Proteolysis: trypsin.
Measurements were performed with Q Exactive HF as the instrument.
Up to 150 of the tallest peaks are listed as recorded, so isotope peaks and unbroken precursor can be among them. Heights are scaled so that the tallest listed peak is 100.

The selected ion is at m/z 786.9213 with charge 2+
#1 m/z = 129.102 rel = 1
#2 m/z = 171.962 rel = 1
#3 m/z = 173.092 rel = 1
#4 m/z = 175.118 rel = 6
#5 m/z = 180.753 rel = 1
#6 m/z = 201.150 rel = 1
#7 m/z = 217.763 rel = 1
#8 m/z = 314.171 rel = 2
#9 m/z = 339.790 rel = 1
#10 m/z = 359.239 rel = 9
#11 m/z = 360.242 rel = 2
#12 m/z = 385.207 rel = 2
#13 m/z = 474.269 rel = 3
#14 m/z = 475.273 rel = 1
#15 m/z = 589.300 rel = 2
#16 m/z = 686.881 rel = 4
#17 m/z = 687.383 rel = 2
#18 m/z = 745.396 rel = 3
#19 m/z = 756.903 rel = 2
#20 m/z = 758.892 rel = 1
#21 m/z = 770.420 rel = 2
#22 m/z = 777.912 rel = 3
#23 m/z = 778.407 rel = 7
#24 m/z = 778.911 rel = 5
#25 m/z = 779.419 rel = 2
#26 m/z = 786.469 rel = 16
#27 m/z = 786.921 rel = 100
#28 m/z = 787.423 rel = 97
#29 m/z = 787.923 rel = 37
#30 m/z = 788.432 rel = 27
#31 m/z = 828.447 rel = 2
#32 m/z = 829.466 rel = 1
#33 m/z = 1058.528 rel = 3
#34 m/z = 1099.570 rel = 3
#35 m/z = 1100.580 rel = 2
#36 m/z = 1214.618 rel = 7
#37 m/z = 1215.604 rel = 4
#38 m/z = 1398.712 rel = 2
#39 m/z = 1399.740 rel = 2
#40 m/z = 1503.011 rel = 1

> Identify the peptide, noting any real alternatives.
AELALSKDRDDLAR
Estimated confidence: very strong

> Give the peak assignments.
173.092 = a2 | 175.118 = y1 | 314.171 = b3 | 359.239 = y3 | 360.242 = y3 isotope | 385.207 = b4 | 474.269 = y4 | 475.273 = y4 isotope | 589.300 = y5 | 686.881 = y12 2+ | 687.383 = y12 2+ isotope | 745.396 = y6 | 777.912 = precursor-H2O 2+ | 778.407 = precursor-NH3 2+ | 778.911 = precursor-NH3 2+ isotope | 779.419 = precursor-NH3 2+ 2nd isotope | 786.921 = precursor 2+ | 787.423 = precursor 2+ isotope | 787.923 = precursor 2+ 2nd isotope | 788.432 = precursor 2+ 3rd isotope | 828.447 = b8 | 1058.528 = y9-NH3 | 1099.570 = b10 | 1100.580 = b10 isotope | 1214.618 = b11 | 1398.712 = b13

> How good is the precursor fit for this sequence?
Compared with the calculated m/z (786.9206), the error amounts to +0.8 ppm.

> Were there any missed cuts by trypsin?
Cleavage did not occur after K7 and R9; the total is 2.